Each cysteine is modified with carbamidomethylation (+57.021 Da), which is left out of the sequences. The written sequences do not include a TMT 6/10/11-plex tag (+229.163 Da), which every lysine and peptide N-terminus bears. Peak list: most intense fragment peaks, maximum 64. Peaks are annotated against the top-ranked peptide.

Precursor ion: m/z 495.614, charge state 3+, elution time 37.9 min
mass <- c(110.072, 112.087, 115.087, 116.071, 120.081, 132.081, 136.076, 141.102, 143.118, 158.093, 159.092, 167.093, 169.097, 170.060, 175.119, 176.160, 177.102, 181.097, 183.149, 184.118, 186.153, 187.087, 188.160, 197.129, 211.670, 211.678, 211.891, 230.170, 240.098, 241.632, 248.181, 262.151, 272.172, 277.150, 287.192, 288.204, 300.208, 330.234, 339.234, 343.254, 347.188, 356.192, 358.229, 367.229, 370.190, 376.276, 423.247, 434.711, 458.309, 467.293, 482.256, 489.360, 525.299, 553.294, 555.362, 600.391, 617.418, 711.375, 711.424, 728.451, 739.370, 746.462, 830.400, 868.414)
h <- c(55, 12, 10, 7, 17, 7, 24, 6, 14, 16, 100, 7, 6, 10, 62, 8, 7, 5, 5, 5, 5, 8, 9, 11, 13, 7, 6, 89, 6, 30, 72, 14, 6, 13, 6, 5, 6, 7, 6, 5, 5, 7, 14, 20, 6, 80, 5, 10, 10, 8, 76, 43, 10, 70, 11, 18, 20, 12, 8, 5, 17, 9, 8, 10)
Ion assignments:
imm H 110.07
imm W 159.09
b1²⁺ 184.12
tag ion 230.17
b2²⁺ 241.63
b3²⁺ 277.15
a1 339.23
b1 367.23
b4²⁺ 370.19
y1 376.28
b5²⁺ 434.71
b2 482.26
y2 489.36
a3 525.30
b3 553.29
y3-NH3 600.39
y3 617.42
a4 711.38
y4-H2O 728.45
b4 739.37
y4 746.46
b5 868.41
Sequences that fit:
1. HDAWEQLK [99%]
Modifications: only the fixed ones
Matched intensity: 59%
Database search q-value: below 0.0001
Protein match: Probable small ribosomal subunit protein cS23 (mut3G, O05161)

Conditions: Source species: Synechococcus elongatus PCC 7942 = FACHB-805. Protein pellets digested with trypsin in ammonium bicarbonate/trifluoroethanol after TCEP/iodoacetamide; C18 StageTip cleanup; TMT labelling, pooled, SepPak cleanup; nanoLC C18 125 min gradient; Q Exactive HF-X, top-10 HCD. The sample: strain: PCC 7942. Protease used: trypsin.